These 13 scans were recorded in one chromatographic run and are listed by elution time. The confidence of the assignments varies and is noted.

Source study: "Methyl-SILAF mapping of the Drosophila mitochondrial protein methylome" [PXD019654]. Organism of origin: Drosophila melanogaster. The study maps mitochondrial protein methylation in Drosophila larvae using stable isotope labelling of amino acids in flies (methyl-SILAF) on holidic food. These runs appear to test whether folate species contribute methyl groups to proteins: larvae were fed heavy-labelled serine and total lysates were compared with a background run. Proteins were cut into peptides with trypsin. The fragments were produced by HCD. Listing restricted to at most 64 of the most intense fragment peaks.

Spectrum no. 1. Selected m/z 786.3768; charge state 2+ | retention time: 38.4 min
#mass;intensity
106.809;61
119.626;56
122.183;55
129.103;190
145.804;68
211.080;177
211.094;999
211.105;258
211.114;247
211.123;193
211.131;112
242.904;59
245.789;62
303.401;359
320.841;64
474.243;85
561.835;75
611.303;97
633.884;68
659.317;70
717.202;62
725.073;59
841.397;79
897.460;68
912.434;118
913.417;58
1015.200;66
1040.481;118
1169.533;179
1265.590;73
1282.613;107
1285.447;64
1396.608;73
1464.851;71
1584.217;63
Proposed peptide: KC(cam)IEQATEHANNR as its M+1 isotope (prob. 0.99)
Modifications: carbamidomethylation on C2
Peak identities: [(474.24, "y4"), (611.30, "y5"), (841.40, "y7"), (912.43, "y8"), (1040.48, "y9"), (1169.53, "y10"), (1282.61, "y11"), (659.32, "b5"), (1396.61, "b12"), (1265.59, "y11-NH3")]

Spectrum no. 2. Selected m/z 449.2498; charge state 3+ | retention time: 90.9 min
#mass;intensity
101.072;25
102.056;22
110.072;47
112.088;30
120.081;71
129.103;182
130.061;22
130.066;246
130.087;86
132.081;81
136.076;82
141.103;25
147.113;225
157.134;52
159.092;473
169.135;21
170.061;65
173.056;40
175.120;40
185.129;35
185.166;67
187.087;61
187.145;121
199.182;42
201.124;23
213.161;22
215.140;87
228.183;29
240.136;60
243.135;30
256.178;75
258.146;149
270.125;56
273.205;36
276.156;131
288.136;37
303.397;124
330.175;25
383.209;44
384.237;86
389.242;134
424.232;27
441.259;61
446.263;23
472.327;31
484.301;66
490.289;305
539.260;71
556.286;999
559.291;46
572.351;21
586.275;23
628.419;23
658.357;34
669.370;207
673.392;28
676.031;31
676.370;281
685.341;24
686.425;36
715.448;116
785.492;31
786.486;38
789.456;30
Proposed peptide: RVQGDIWTLEK as its M+1 isotope (prob. 0.99)
Modifications: none
Peak identities: [(147.11, "y1"), (276.16, "y2"), (389.24, "y3"), (490.29, "y4"), (676.37, "y5"), (789.46, "y6"), (256.18, "b2"), (384.24, "b3"), (441.26, "b4"), (556.29, "b5"), (669.37, "b6"), (129.10, "y1-H2O"), (130.09, "y1-NH3"), (258.15, "y2-H2O"), (658.36, "y5-H2O"), (330.18, "y5-NH3^2"), (424.23, "b4-NH3"), (539.26, "b5-NH3"), (228.18, "a2"), (173.06, "internal-GD"), (187.15, "internal-TL-CO"), (215.14, "internal-TL"), (243.14, "internal-LE"), (270.13, "internal-WT-H2O"), (288.14, "internal-WT"), (101.07, "imm Q"), (102.06, "imm E"), (112.09, "imm R-NH3"), (159.09, "imm W")]

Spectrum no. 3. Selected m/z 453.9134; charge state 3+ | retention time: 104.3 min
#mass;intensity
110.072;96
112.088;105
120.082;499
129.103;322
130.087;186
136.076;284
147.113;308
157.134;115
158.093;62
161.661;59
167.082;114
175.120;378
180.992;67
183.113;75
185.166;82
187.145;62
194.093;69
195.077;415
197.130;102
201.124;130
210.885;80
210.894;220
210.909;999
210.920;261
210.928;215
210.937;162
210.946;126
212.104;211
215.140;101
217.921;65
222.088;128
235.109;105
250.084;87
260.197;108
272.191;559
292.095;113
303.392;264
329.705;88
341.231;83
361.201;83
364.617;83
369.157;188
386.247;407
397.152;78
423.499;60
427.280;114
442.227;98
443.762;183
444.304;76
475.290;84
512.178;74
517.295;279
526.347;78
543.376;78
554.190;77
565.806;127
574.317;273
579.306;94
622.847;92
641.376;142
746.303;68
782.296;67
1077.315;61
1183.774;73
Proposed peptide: NPNFDLDVLRR as its M+1 isotope (prob. 0.99)
Modifications: none
Peak identities: [(175.12, "y1"), (444.30, "y3"), (543.38, "y4"), (272.19, "y4^2"), (329.71, "y5^2"), (386.25, "y6^2"), (443.76, "y7^2"), (517.30, "y8^2"), (574.32, "y9^2"), (622.85, "y10^2"), (212.10, "b2"), (158.09, "y1-NH3"), (427.28, "y3-NH3"), (526.35, "y4-NH3"), (641.38, "y5-NH3"), (565.81, "y9-NH3^2"), (194.09, "b2-H2O"), (195.08, "b2-NH3"), (112.09, "imm R-NH3"), (120.08, "imm F")]

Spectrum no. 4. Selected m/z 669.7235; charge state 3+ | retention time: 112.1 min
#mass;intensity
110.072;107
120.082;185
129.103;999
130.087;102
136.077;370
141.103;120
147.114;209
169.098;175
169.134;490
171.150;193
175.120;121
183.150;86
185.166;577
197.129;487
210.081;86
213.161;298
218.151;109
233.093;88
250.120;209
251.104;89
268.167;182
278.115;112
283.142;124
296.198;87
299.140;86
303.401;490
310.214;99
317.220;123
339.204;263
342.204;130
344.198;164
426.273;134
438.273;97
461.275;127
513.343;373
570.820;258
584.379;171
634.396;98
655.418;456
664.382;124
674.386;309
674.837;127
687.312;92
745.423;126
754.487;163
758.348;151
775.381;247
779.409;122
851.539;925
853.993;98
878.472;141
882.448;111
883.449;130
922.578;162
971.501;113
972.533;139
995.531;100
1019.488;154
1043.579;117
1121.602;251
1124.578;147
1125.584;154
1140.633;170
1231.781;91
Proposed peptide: NYNGIAAAPVIAPVAAPVVAK as its M+1 isotope (prob. 0.99)
Modifications: none
Peak identities: [(147.11, "y1"), (218.15, "y2"), (317.22, "y3"), (513.34, "y5"), (584.38, "y6"), (655.42, "y7"), (754.49, "y8"), (851.54, "y9"), (426.27, "y9^2"), (922.58, "y10"), (1231.78, "y13"), (278.12, "b2"), (775.38, "b8"), (971.50, "b10"), (129.10, "y1-H2O"), (130.09, "y1-NH3"), (687.31, "b7-NH3"), (758.35, "b8-NH3"), (250.12, "a2"), (268.17, "internal-APV"), (296.20, "internal-PVV"), (310.21, "internal-PVI"), (339.20, "internal-AAPV"), (136.08, "imm Y")]

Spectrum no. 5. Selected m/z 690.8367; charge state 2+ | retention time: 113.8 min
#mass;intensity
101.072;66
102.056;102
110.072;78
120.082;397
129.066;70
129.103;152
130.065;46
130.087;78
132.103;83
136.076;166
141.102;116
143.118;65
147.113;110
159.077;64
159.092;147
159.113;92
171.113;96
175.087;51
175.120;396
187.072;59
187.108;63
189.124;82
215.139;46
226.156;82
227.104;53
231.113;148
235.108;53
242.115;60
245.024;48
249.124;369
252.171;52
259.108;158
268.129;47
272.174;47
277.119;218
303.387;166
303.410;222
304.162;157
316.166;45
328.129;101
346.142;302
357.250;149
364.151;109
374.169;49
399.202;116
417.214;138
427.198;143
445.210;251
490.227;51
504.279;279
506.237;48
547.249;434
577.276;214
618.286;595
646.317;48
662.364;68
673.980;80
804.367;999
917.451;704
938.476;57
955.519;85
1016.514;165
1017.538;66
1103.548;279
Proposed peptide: EFSVLWAGGEER as its M+1 isotope (prob. 0.99)
Modifications: none
Peak identities: [(175.12, "y1"), (304.16, "y2"), (490.23, "y4"), (547.25, "y5"), (618.29, "y6"), (804.37, "y7"), (917.45, "y8"), (1016.51, "y9"), (1103.55, "y10"), (277.12, "b2"), (364.15, "b3"), (259.11, "b2-H2O"), (346.14, "b3-H2O"), (445.21, "b4-H2O"), (102.06, "a1"), (249.12, "a2"), (101.07, "internal-AG-CO"), (129.07, "internal-AG"), (159.08, "internal-GE-CO"), (159.11, "internal-SV-CO"), (187.07, "internal-GE"), (187.11, "internal-SV"), (235.11, "internal-FS"), (120.08, "imm F"), (159.09, "imm W")]

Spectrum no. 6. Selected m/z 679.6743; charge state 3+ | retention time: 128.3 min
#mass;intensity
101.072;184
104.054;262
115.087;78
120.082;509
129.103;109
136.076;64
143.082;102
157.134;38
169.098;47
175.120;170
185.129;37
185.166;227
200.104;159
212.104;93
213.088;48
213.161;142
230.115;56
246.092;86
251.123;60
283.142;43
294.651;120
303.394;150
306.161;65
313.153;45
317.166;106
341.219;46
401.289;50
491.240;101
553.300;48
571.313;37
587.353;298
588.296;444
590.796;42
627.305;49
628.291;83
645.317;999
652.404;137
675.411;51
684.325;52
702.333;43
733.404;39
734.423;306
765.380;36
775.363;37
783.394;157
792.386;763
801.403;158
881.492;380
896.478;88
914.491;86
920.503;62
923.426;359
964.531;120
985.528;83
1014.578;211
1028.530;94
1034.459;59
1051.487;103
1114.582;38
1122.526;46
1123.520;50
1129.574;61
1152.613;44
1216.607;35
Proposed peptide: LVQTEETLAQMFGPGQMR as its M+1 isotope (prob. 0.99)
Modifications: none
Peak identities: [(175.12, "y1"), (306.16, "y2"), (491.24, "y4"), (588.30, "y5"), (294.65, "y5^2"), (645.32, "y6"), (792.39, "y7"), (923.43, "y8"), (1051.49, "y9"), (1122.53, "y10"), (213.16, "b2"), (341.22, "b3"), (571.31, "b5"), (801.40, "b7"), (914.49, "b8"), (985.53, "b9"), (628.29, "y6-NH3"), (775.36, "y7-NH3"), (1034.46, "y9-NH3"), (553.30, "b5-H2O"), (783.39, "b7-H2O"), (896.48, "b8-H2O"), (185.17, "a2"), (157.13, "internal-LA-CO"), (185.13, "internal-LA"), (200.10, "internal-AQ"), (212.10, "internal-GPG"), (230.12, "internal-QT"), (283.14, "internal-PGQ"), (101.07, "imm Q"), (104.05, "imm M"), (120.08, "imm F"), (1123.52, "y10 M+1")]

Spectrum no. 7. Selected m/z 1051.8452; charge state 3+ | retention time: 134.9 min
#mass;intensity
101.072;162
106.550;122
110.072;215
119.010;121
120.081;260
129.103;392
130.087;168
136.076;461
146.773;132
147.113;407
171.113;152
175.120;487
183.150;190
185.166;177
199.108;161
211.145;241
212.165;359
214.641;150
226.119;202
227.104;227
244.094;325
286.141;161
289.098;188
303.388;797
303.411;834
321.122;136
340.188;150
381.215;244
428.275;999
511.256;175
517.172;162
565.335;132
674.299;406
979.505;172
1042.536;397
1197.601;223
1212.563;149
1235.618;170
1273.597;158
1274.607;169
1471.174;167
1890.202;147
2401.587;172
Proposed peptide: LPESSTIEEFKQNLFDGVDMVNDDPRR as its M+2 isotope (prob. 0.60)
Peak identities: [(175.12, "y1"), (428.28, "y3"), (214.64, "y3^2"), (1273.60, "y11"), (1212.56, "y20^2"), (1471.17, "y25^2"), (211.15, "b2"), (340.19, "b3"), (183.15, "a2"), (101.07, "imm Q"), (120.08, "imm F"), (1274.61, "y11 M+1")]

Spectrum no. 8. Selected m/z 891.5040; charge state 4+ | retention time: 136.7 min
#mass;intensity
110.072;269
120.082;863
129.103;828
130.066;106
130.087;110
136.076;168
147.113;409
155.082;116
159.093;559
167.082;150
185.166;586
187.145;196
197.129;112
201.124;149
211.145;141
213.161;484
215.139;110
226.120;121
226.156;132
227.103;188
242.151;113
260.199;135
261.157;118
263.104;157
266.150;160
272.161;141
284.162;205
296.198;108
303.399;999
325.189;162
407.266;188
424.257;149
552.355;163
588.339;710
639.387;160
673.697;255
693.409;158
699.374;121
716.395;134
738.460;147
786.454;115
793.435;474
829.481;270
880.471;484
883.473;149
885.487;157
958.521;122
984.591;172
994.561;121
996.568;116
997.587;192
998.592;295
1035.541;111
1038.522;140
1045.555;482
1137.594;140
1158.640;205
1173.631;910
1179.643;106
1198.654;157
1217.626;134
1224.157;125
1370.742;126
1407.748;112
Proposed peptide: NAPVVQQSDVVFVSVKPQVVPSVLSEIQPLSSGK as its M+1 isotope (prob. 0.90)
Modifications: none
Peak identities: [(147.11, "y1"), (588.34, "y6"), (716.40, "y7"), (829.48, "y8"), (958.52, "y9"), (1045.56, "y10"), (1158.64, "y11"), (1038.52, "b10"), (1137.59, "b11"), (129.10, "y1-H2O"), (130.09, "y1-NH3"), (699.37, "y7-NH3"), (266.15, "internal-VPS-H2O"), (284.16, "internal-VPS"), (296.20, "internal-PVV"), (325.19, "internal-PQV"), (424.26, "internal-PVVQ"), (120.08, "imm F")]

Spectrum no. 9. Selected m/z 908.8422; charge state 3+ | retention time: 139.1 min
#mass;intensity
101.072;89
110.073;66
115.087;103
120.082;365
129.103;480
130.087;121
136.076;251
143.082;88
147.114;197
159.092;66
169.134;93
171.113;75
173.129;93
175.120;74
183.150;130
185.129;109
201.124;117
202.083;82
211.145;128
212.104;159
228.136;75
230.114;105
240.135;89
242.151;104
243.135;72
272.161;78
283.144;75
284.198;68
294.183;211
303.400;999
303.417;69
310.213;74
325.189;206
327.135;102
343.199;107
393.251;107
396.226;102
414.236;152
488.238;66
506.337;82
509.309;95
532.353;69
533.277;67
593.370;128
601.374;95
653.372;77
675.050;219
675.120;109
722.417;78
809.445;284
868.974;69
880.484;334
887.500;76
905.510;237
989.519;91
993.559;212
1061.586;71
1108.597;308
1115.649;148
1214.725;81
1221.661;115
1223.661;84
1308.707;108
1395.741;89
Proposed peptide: AASIALSKYPIVNSSLDLASESLVFK as its M+1 isotope (prob. 0.98)
Modifications: none
Peak identities: [(147.11, "y1"), (294.18, "y2"), (393.25, "y3"), (506.34, "y4"), (593.37, "y5"), (722.42, "y6"), (809.45, "y7"), (880.48, "y8"), (993.56, "y9"), (1108.60, "y10"), (1308.71, "y12"), (1395.74, "y13"), (143.08, "b2"), (230.11, "b3"), (343.20, "b4"), (414.24, "b5"), (905.51, "b9"), (1115.65, "b11"), (1214.73, "b12"), (129.10, "y1-H2O"), (130.09, "y1-NH3"), (212.10, "b3-H2O"), (325.19, "b4-H2O"), (396.23, "b5-H2O"), (509.31, "b6-H2O"), (887.50, "b9-H2O"), (115.09, "a2"), (173.13, "internal-SI-CO"), (183.15, "internal-PI-CO"), (185.13, "internal-IA"), (201.12, "internal-SI"), (202.08, "internal-NS"), (211.15, "internal-PI"), (272.16, "internal-ASI"), (310.21, "internal-PIV"), (120.08, "imm F"), (136.08, "imm Y")]

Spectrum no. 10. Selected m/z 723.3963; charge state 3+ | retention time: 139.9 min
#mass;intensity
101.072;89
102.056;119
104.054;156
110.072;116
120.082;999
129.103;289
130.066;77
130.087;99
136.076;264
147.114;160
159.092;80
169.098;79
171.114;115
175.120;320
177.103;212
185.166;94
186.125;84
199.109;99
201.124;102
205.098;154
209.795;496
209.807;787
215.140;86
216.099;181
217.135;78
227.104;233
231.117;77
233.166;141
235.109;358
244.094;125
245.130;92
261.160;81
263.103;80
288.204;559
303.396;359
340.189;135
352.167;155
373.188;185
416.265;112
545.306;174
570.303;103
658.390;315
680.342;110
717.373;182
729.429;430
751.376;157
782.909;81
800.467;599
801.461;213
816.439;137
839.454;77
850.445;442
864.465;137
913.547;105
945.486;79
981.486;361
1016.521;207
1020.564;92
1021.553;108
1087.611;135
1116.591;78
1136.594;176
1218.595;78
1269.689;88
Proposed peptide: TEHAQLAVMVSSLAALEQLR as its M+1 isotope (prob. 0.99)
Modifications: none
Peak identities: [(175.12, "y1"), (288.20, "y2"), (416.27, "y3"), (545.31, "y4"), (658.39, "y5"), (729.43, "y6"), (800.47, "y7"), (913.55, "y8"), (1087.61, "y10"), (680.34, "b6"), (751.38, "b7"), (850.45, "b8"), (981.49, "b9"), (101.07, "imm Q"), (102.06, "imm E"), (104.05, "imm M"), (110.07, "imm H")]

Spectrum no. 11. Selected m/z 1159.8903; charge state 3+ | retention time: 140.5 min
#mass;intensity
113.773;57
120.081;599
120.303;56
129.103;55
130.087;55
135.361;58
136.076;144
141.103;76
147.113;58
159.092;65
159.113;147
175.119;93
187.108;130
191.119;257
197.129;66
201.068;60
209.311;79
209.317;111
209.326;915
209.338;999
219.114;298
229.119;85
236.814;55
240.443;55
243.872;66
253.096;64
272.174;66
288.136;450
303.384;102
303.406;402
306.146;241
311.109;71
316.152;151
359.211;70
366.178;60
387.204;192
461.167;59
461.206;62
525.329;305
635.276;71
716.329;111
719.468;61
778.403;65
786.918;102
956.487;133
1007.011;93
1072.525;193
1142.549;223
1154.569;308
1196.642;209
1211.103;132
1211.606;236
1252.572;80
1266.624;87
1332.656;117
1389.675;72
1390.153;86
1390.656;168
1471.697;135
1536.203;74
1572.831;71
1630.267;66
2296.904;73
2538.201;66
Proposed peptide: FASVEYDDQ(deam)LYMTPQDFLDSVVEQEPRPR as its M+2 isotope (prob. 0.80) or FASVEYDDQLYMTPQDFLDSVVEQEPRPR as its M+3 isotope (prob. 0.05)
The 1 Da shift has two readings: isotope or deamidation.
Peak identities (top candidate): [(175.12, "y1"), (272.17, "y2"), (525.33, "y4"), (1196.64, "y10"), (956.49, "y16^2"), (1007.01, "y17^2"), (1072.53, "y18^2"), (1332.66, "y22^2"), (1390.15, "y23^2"), (1471.70, "y24^2"), (1536.20, "y25^2"), (219.11, "b2"), (306.15, "b3"), (1266.62, "y21-NH3^2"), (288.14, "b3-H2O"), (387.20, "b4-H2O"), (191.12, "a2"), (316.15, "internal-SVE"), (716.33, "internal-PQDFLD"), (120.08, "imm F"), (136.08, "imm Y"), (1390.66, "y23^2 M+1")]

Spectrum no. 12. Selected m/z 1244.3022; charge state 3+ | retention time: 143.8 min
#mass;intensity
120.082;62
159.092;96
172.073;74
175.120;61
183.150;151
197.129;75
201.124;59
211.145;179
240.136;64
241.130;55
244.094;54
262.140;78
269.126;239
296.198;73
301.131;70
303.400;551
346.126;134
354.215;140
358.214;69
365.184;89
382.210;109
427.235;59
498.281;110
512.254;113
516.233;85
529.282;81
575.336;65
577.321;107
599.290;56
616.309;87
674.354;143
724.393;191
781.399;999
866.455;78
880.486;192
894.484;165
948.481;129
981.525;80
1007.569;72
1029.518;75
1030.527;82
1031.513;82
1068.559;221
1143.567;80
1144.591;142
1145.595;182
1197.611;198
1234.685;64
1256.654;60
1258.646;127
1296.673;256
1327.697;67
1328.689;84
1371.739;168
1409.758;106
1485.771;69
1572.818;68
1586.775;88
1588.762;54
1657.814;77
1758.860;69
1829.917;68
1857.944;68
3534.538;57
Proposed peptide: GNPLFSVYDQMNPVVTVQQNFDNLLIPADHVSR as its M+3 isotope (prob. 0.80)
Peak identities: [(175.12, "y1"), (498.28, "y4"), (781.40, "y7"), (894.48, "y8"), (1007.57, "y9"), (1234.69, "y11"), (172.07, "b2"), (269.13, "b3"), (382.21, "b4"), (529.28, "b5"), (616.31, "b6"), (365.18, "b4-NH3"), (512.25, "b5-NH3"), (599.29, "b6-NH3"), (241.13, "a3"), (354.22, "a4"), (296.20, "internal-PVV"), (358.21, "internal-PLF"), (120.08, "imm F")]

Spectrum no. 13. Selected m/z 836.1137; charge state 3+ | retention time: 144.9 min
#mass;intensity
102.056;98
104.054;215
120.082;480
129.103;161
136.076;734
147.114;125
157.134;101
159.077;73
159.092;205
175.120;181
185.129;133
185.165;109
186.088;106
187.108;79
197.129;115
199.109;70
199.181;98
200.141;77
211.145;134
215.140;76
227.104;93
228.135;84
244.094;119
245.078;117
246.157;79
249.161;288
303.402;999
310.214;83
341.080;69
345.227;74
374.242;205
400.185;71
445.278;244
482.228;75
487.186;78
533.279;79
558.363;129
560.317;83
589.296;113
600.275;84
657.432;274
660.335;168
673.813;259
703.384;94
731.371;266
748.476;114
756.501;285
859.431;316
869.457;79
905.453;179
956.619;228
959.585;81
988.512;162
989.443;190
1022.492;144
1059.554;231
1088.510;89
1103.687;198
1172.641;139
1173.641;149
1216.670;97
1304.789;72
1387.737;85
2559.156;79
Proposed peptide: KEDVAMWEVNEAFSLVVLANIK as its M+1 isotope (prob. 0.90)
Modifications: none
Peak identities: [(147.11, "y1"), (374.24, "y3"), (445.28, "y4"), (558.36, "y5"), (657.43, "y6"), (756.50, "y7"), (956.62, "y9"), (1103.69, "y10"), (989.44, "b8"), (1088.51, "b9"), (129.10, "y1-H2O"), (102.06, "imm E"), (104.05, "imm M"), (120.08, "imm F"), (159.09, "imm W")]